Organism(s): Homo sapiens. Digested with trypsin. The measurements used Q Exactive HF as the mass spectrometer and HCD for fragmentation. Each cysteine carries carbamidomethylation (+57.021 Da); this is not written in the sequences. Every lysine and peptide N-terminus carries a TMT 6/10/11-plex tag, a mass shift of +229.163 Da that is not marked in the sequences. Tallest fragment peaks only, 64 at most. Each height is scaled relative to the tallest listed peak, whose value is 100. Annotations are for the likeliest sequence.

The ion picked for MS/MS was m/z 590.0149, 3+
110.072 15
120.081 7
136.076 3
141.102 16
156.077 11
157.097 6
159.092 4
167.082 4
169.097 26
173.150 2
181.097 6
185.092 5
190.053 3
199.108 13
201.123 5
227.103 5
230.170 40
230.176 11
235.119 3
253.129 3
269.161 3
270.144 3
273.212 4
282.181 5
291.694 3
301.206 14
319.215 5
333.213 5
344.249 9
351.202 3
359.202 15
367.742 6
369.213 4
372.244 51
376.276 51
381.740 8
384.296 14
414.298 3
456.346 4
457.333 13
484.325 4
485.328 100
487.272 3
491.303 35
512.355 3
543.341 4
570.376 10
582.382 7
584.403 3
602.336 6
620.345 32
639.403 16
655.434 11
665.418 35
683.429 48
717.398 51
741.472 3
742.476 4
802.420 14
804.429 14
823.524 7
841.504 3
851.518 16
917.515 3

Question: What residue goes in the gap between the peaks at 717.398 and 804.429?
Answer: gap=87.031; residue=serine (S); residue mass=87.032

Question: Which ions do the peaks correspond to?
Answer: y1 = 376.28, y2 = 491.30, y3 = 620.35, y4 = 717.40, y4++ = 359.20, y5 = 804.43, y6 = 917.52, b1 = 301.21, b2 = 372.24, b3 = 485.33, b4 = 582.38, b5 = 683.43, b7 = 851.52, y3-H2O = 602.34, b5-H2O = 665.42, a1 = 273.21, a2 = 344.25, a3 = 457.33, a5 = 655.43, a7 = 823.52, int(PA-CO) = 141.10, int(SP-CO) = 157.10, int(SP-H2O) = 167.08, int(PA) = 169.10, int(PT-H2O) = 181.10, int(SP) = 185.09, int(PT) = 199.11, int(LS) = 201.12, int(PE) = 227.10, int(TPA) = 270.14, int(ALP) = 282.18, int(PALS) = 369.21, intact tag = 230.17

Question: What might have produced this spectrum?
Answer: AALPTPALSPEDK
Chance of being right: 99%

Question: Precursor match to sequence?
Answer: The error is +2.5 ppm, given a calculated m/z of 590.0134.